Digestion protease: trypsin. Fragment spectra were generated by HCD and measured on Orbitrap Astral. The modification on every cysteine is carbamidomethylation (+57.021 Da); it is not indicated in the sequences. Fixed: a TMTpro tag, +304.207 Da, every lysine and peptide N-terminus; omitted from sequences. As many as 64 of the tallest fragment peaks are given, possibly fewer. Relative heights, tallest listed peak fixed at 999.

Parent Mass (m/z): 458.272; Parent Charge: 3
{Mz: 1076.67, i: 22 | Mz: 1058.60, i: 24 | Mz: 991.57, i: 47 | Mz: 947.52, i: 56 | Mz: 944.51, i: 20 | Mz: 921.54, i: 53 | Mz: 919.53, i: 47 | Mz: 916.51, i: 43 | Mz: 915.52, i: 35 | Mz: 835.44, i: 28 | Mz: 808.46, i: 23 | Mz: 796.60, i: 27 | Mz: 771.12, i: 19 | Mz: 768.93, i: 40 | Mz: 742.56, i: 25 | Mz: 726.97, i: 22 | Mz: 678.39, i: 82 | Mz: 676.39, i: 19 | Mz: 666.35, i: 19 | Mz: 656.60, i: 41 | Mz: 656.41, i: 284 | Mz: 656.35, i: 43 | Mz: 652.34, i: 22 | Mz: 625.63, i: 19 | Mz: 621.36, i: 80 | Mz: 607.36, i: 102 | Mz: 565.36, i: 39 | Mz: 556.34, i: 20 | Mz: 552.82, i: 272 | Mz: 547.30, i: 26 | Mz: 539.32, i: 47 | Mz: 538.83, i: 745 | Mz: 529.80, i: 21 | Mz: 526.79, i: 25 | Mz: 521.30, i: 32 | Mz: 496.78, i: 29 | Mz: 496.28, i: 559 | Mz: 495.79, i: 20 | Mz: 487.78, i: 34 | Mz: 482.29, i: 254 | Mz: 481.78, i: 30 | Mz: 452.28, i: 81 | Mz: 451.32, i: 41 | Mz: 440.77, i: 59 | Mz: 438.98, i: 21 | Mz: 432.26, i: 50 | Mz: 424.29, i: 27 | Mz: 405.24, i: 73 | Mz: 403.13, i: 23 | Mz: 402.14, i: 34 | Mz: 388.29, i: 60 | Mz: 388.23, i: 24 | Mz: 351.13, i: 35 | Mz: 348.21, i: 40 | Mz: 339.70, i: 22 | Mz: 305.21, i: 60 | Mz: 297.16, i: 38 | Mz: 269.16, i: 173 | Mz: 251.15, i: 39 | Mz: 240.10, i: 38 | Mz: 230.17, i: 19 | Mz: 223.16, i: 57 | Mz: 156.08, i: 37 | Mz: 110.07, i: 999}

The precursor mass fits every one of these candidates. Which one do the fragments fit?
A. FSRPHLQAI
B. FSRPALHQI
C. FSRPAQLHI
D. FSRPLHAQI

C
Matched b and y ions stand at 7 for A, 8 for B, 11 for C and 7 for D.

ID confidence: secure, 99%
Peak identities: 110.07 H immonium, 251.15 y2-H2O, 269.16 y2, 297.16 internal PAQ, 305.21 cleaved tag, 339.70 y6²⁺, 348.21 b3²⁺, 388.23 b4-NH3²⁺, 424.29 a1, 432.26 b5²⁺, 452.28 b1, 496.28 b6²⁺, 521.30 b2-H2O, 547.30 internal PAQLH, 552.82 b7²⁺, 621.36 b8²⁺, 678.39 y6, 921.54 y8, 991.57 b6